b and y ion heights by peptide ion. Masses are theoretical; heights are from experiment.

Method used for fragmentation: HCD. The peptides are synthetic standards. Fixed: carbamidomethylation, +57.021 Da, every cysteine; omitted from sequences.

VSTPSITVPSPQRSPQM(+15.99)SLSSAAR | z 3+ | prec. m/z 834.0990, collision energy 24
    175.1190:1 "y1"
    187.1077:1 "b2"
    288.1554:1 "b3"
    346.1903:1 "y7++"
    385.2082:1 "b4"
    472.2402:1 "b5"
    491.2572:1 "y5"
    532.2637:1 "y10++"
    585.3243:1 "b6"
    653.8303:1 "y12++"
    686.3719:1 "b7"
    691.3734:1 "y7"
    766.3859:38 "y14++"
    785.4404:1 "b8"
    809.9019:2 "y15++"
    858.4283:100 "y16++"
    907.9625:11 "y17++"
    948.9778:1 "b18++"
    958.4863:33 "y18++"
    1015.0284:5 "y19++"
    1058.5444:6 "y20++"
    1063.5200:1 "y10"
    1107.0708:22 "y21++"
    1150.5521:1 "y11"
    1157.5946:3 "y22++"
    1201.1106:2 "y23++"

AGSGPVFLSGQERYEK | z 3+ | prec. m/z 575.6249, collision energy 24
    129.0659:17 "b2"
    147.1128:3 "y1"
    216.0979:9 "b3"
    273.1194:6 "b4"
    276.1554:1 "y2"
    455.2249:3 "y7++"
    469.2405:1 "b6"
    498.7409:9 "y8++"
    555.2829:17 "y9++"
    628.8171:39 "y10++"
    678.3513:19 "y11++"
    726.8777:100 "y12++"
    755.3884:67 "y13++"
    789.8810:6 "b15++"
    798.9045:88 "y14++"
    827.4152:59 "y15++"
    909.4424:3 "y7"
    996.4745:6 "y8"
    1109.5586:3 "y9"
    1256.6270:1 "y10"

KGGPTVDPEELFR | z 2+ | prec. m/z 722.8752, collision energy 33
    175.1190:51 "y1"
    186.1237:4 "b2"
    243.1452:3 "b3"
    322.1874:4 "y2"
    435.2714:8 "y3"
    441.2456:3 "b5"
    540.3140:6 "b6"
    564.3140:7 "y4"
    601.8062:5 "y10++"
    655.3409:29 "b7"
    693.3566:4 "y5"
    790.4094:100 "y6"
    881.4363:2 "b9"
    905.4363:25 "y7"
    1004.5048:10 "y8"
    1010.4789:3 "b10"
    1105.5524:7 "y9"
    1202.6052:10 "y10"
    1259.6266:4 "y11"
    1316.6481:16 "y12"

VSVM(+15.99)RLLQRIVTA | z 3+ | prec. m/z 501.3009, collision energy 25
    187.1077:13 "b2"
    191.1026:11 "y2"
    286.1761:1 "b3"
    290.1711:1 "y3"
    295.1600:1 "b5++"
    351.7020:2 "b6++"
    408.2440:2 "b7++"
    535.3456:3 "y9++"
    550.3239:1 "b9++"
    559.3562:1 "y5"
    606.8659:5 "b10++"
    608.8633:14 "y10++"
    656.4001:28 "b11++"
    658.3976:53 "y11++"
    687.4148:6 "y6"
    701.9136:100 "y12++"
    706.9240:22 "b12++"
    800.4988:2 "y7"

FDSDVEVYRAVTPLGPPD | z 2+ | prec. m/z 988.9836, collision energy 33
    231.0975:38 "y2"
    263.1026:6 "b2"
    328.1503:100 "y3"
    350.1347:2 "b3"
    385.1718:27 "y4"
    465.1616:6 "b4"
    498.2558:2 "y5"
    564.2300:2 "b5"
    591.7749:1 "b10++"
    595.3086:25 "y6"
    691.8329:1 "b12++"
    693.2726:3 "b6"
    696.3563:11 "y7"
    740.3594:1 "b13++"
    792.3410:1 "b7"
    795.4247:1 "y8"
    825.4121:1 "b15++"
    873.9385:1 "b16++"
    955.4044:1 "b8"
    1022.5629:4 "y10"
    1111.5055:4 "b9"
    1182.5426:3 "b10"
    1185.6262:10 "y11"
    1281.6110:8 "b11"
    1284.6947:5 "y12"
    1382.6587:14 "b12"
    1413.7373:8 "y13"
    1479.7114:1 "b13"
    1512.8057:2 "y14"
    1592.7955:9 "b14"
    1627.8326:1 "y15"
    1649.8170:18 "b15"
    1714.8646:1 "y16"

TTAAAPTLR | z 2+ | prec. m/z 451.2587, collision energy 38
    175.1190:23 "y1"
    203.1026:28 "b2"
    243.6554:18 "y4++"
    274.1397:10 "b3"
    279.1739:2 "y5++"
    288.2030:8 "y2"
    345.1768:4 "b4"
    389.2507:8 "y3"
    416.2140:1 "b5"
    486.3035:88 "y4"
    557.3406:50 "y5"
    628.3777:73 "y6"
    699.4148:100 "y7"
    800.4625:6 "y8"

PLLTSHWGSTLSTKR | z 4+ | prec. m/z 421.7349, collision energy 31
    175.1190:26 "y1"
    202.6344:3 "y3++"
    211.1441:36 "b2"
    246.1505:15 "y4++"
    302.6925:7 "y5++"
    303.2139:11 "y2"
    324.2282:6 "b3"
    325.1870:6 "b6++"
    353.2163:4 "y6++"
    391.5439:6 "y10+++"
    396.7323:5 "y7++"
    404.2616:24 "y3"
    420.5546:5 "y11+++"
    425.2431:18 "y8++"
    446.7374:11 "b8++"
    454.2371:12 "y12+++"
    490.2534:11 "b9++"
    491.2936:100 "y4"
    491.9318:19 "y13+++"
    512.3079:3 "b5"
    518.2827:22 "y9++"
    529.6265:3 "y14+++"
    540.7773:4 "b10++"
    586.8122:22 "y10++"
    597.3193:3 "b11++"
    604.3777:18 "y5"
    630.3282:16 "y11++"
    649.3668:8 "b6"
    680.8521:45 "y12++"
    705.4254:9 "y6"
    737.3940:15 "y13++"
    792.4574:5 "y7"
    849.4789:25 "y8"
    1035.5582:15 "y9"

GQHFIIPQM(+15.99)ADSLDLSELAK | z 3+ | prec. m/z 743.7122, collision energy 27
    147.1128:4 "y1"
    218.1499:5 "y2"
    323.1462:7 "b3"
    331.2340:5 "y3"
    388.2134:1 "y7++"
    397.2214:5 "b7++"
    460.2766:4 "y4"
    461.2507:15 "b8++"
    470.2146:15 "b4"
    488.2715:1 "y9++"
    534.7684:25 "b9++"
    547.3086:11 "y5"
    570.2869:8 "b10++"
    583.2987:40 "b5"
    627.8004:1 "b11++"
    654.8212:5 "y12++"
    660.3926:12 "y6"
    671.3165:6 "b12++"
    696.3828:100 "b6"
    718.8505:4 "y13++"
    727.8585:3 "b13++"
    767.3769:77 "y14++"
    775.4196:30 "y7"
    785.3719:2 "b14++"
    793.4355:2 "b7"
    823.9189:5 "y15++"
    841.9140:1 "b15++"
    888.5037:14 "y8"
    921.4941:11 "b8"
    975.5357:22 "y9"
    1068.5295:1 "b9"
    1090.5626:26 "y10"
    1161.5997:23 "y11"
    1308.6351:9 "y12"

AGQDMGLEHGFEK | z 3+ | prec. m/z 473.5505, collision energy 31
    129.0659:59 "b2"
    147.1128:47 "y1"
    257.1244:13 "b3"
    276.1554:15 "y2"
    309.1557:9 "y5++"
    372.1514:8 "b4"
    373.6770:9 "y6++"
    423.2238:9 "y3"
    430.2191:16 "y7++"
    458.7298:100 "y8++"
    480.2453:44 "y4"
    524.2501:67 "y9++"
    581.7635:81 "y10++"
    617.3042:50 "y5"
    645.7928:6 "y11++"
    674.3035:41 "y12++"
    746.3468:38 "y6"
    859.4308:12 "y7"
    916.4523:57 "y8"
    1047.4928:12 "y9"
    1162.5198:20 "y10"

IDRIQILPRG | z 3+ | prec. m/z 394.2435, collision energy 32
    165.1002:1 "y3++"
    193.1133:1 "b3++"
    221.6423:1 "y4++"
    229.1183:1 "b2"
    232.1404:1 "y2"
    313.6847:2 "b5++"
    329.1932:33 "y3"
    342.2136:1 "y6++"
    385.2194:6 "b3"
    442.2773:17 "y4"
    476.8062:25 "y8++"
    498.3035:4 "b4"
    534.3196:100 "y9++"
    555.3613:14 "y5"
    626.3621:20 "b5"
    683.4199:5 "y6"
    739.4461:12 "b6"
    796.5040:4 "y7"

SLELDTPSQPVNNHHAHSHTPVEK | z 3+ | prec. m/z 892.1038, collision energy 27
    147.1128:2 "y1"
    201.1234:28 "b2"
    330.1660:38 "b3"
    443.2500:7 "b4"
    472.2766:13 "y4"
    558.2770:5 "b5"
    659.3246:11 "b6"
    697.3396:5 "y12++"
    852.4217:28 "y15++"
    959.9670:5 "y17++"
    1008.4933:100 "y18++"
    1059.0172:37 "y19++"
    1116.5306:52 "y20++"
    1173.0728:26 "y21++"
    1237.5940:8 "y22++"

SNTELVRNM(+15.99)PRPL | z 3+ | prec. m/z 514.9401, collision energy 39
    132.1019:16 "y1"
    202.0822:99 "b2"
    229.1547:84 "y2"
    241.6579:3 "y4++"
    303.1299:13 "b3"
    385.2558:5 "y3"
    450.2476:28 "y7++"
    482.3085:76 "y4"
    499.7818:82 "y8++"
    556.3239:100 "y9++"
    620.8452:54 "y10++"
    629.3439:7 "y5"
    671.3690:63 "y11++"
    728.3904:7 "y12++"
    743.3868:10 "y6"